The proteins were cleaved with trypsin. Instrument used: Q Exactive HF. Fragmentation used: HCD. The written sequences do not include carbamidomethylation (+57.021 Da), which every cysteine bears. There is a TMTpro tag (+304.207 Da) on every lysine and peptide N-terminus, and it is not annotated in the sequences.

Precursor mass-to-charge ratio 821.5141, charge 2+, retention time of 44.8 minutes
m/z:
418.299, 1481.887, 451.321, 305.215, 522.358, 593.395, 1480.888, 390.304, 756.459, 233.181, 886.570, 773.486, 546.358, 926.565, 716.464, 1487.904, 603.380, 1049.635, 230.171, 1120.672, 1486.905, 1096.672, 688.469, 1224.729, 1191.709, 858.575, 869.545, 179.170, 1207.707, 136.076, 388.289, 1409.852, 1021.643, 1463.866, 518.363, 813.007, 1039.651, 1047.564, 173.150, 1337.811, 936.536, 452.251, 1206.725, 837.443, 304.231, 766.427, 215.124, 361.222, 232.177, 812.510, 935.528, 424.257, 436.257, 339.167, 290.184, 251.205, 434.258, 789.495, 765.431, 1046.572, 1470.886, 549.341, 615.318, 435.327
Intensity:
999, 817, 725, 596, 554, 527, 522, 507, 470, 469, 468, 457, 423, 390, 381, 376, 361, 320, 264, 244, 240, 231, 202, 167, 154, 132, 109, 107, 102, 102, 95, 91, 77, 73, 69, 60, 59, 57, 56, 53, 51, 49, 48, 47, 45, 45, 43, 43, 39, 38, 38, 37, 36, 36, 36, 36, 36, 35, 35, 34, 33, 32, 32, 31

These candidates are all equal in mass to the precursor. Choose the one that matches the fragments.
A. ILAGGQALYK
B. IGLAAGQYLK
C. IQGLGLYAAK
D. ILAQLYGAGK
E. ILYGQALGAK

(C)
Ion matches (b and y): 6 for A, 4 for B, 18 for C, 4 for D and 6 for E.

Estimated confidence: secure, 99%
What each peak is:
- 136.076: imm(Y)
- 305.215: tag ion
- 390.304: a1
- 418.299: b1
- 451.321: y1
- 518.363: a2
- 522.358: y2
- 546.358: b2
- 593.395: y3
- 603.380: b3
- 688.469: a4
- 716.464: b4
- 756.459: y4
- 773.486: b5
- 812.510: precursor-H2O^2+
- 813.007: precursor-NH3^2+
- 858.575: a6
- 869.545: y5
- 886.570: b6
- 926.565: y6
- 1021.643: a7
- 1039.651: y7
- 1049.635: b7
- 1096.672: y8
- 1120.672: b8
- 1191.709: b9
- 1207.707: y9-NH3
- 1224.729: y9